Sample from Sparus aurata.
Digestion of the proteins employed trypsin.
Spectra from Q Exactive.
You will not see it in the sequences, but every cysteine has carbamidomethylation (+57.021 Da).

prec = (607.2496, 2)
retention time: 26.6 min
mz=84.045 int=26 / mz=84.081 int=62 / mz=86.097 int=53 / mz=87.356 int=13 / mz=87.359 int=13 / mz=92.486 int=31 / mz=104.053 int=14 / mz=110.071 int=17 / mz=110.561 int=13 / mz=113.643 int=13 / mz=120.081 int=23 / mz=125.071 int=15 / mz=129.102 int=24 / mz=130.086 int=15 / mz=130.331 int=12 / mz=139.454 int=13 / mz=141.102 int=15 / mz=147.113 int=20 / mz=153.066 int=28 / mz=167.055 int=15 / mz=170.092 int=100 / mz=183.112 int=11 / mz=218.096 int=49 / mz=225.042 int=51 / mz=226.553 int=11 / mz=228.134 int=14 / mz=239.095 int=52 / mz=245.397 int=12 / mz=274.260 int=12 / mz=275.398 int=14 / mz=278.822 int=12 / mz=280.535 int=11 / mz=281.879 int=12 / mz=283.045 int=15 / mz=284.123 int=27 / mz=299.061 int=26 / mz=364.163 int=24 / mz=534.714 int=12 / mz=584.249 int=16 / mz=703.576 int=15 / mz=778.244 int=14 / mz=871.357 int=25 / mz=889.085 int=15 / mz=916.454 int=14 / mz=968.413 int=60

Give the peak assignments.
y1 +K 147.113, y3 +GC 364.163, y5 +GY 584.249, y8 +ADT 871.357, y9 +P 968.413, y1-H2O 129.102, y1-NH3 130.086, a2 218.096, int. PAD 284.123, imm(K-NH3) 84.081, imm(M) 104.053

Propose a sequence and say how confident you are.
NMPADTGYGCK
Certainty: very high